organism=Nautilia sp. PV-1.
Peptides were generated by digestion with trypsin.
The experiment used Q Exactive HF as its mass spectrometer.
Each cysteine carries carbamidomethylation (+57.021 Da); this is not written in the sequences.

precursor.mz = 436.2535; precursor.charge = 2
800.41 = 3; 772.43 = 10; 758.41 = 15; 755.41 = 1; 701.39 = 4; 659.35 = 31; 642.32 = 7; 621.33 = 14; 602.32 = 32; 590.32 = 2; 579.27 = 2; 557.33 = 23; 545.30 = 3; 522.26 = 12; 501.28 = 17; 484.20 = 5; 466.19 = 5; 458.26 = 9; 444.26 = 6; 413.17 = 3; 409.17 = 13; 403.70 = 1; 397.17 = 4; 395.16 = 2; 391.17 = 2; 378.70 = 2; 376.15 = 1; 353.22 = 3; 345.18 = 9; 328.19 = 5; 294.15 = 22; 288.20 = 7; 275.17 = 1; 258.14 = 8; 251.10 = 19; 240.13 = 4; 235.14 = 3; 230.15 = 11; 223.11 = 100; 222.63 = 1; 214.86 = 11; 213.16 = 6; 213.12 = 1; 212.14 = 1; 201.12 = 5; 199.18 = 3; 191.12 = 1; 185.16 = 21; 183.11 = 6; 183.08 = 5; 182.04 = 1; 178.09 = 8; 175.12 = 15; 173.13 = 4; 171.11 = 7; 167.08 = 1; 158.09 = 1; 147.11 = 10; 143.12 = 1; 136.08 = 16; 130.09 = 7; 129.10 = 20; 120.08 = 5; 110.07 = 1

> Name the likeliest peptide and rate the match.
LGVTGPTAR
How sure: confident
Other candidates: nothing close

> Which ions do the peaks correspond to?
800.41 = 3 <?>; 772.43 = 10 <?>; 758.41 = 15 <y8>; 755.41 = 1 <?>; 701.39 = 4 <y7>; 659.35 = 31 <?>; 642.32 = 7 <?>; 621.33 = 14 <?>; 602.32 = 32 <y6>; 590.32 = 2 <?>; 579.27 = 2 <?>; 557.33 = 23 <?>; 545.30 = 3 <?>; 522.26 = 12 <?>; 501.28 = 17 <y5>; 484.20 = 5 <?>; 466.19 = 5 <?>; 458.26 = 9 <?>; 444.26 = 6 <y4>; 413.17 = 3 <?>; 409.17 = 13 <?>; 403.70 = 1 <?>; 397.17 = 4 <?>; 395.16 = 2 <?>; 391.17 = 2 <?>; 378.70 = 2 <?>; 376.15 = 1 <?>; 353.22 = 3 <b4-H2O>; 345.18 = 9 <?>; 328.19 = 5 <?>; 294.15 = 22 <?>; 288.20 = 7 <?>; 275.17 = 1 <?>; 258.14 = 8 <?>; 251.10 = 19 <?>; 240.13 = 4 <?>; 235.14 = 3 <?>; 230.15 = 11 <?>; 223.11 = 100 <?>; 222.63 = 1 <y4²⁺>; 214.86 = 11 <?>; 213.16 = 6 <?>; 213.12 = 1 <?>; 212.14 = 1 <?>; 201.12 = 5 <?>; 199.18 = 3 <?>; 191.12 = 1 <?>; 185.16 = 21 <?>; 183.11 = 6 <?>; 183.08 = 5 <?>; 182.04 = 1 <?>; 178.09 = 8 <?>; 175.12 = 15 <y1>; 173.13 = 4 <?>; 171.11 = 7 <b2>; 167.08 = 1 <?>; 158.09 = 1 <y1-NH3>; 147.11 = 10 <?>; 143.12 = 1 <a2>; 136.08 = 16 <?>; 130.09 = 7 <?>; 129.10 = 20 <?>; 120.08 = 5 <?>; 110.07 = 1 <?>

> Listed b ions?
b2.

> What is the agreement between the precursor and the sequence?
Against the calculated m/z of 436.2534, the error is +0.2 ppm.